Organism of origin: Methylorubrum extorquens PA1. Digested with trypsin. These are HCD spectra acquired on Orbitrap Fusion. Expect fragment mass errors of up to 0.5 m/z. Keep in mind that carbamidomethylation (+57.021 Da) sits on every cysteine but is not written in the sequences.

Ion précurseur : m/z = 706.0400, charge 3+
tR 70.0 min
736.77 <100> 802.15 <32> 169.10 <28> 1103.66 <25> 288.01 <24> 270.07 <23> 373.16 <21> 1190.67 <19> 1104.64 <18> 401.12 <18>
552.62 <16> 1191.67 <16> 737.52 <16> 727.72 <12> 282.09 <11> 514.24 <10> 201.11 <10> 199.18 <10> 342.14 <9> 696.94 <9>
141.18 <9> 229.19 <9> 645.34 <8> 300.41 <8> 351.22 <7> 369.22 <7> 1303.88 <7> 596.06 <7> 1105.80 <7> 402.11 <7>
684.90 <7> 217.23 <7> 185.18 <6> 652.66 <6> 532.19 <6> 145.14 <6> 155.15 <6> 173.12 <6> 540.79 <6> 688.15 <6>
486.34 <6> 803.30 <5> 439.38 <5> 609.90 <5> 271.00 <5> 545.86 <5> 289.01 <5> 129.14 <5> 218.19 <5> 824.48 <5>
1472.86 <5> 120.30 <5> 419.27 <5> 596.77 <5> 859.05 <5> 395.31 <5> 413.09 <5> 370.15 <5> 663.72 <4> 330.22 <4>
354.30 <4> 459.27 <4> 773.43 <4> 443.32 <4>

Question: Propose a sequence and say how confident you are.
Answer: ATDILMPALSPTMEEGKLAK (prob. 0.99)

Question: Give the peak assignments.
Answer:
129.14 y1-18
145.14 a2
155.15 b2-18
173.12 b2
201.11 y2-17 or b4^2+
270.07 b3-18
288.01 b3
373.16 a4
401.12 b4
402.11 b4 isotope
459.27 y4
514.24 b5
552.62 y10^2+
596.06 y11^2+
645.34 y6 or b6
652.66 y12^2+
688.15 y13^2+
736.77 y14^2+ or b14^2+
802.15 y15^2+
1103.66 y10
1104.64 y10 isotope
1190.67 y11
1191.67 y11 isotope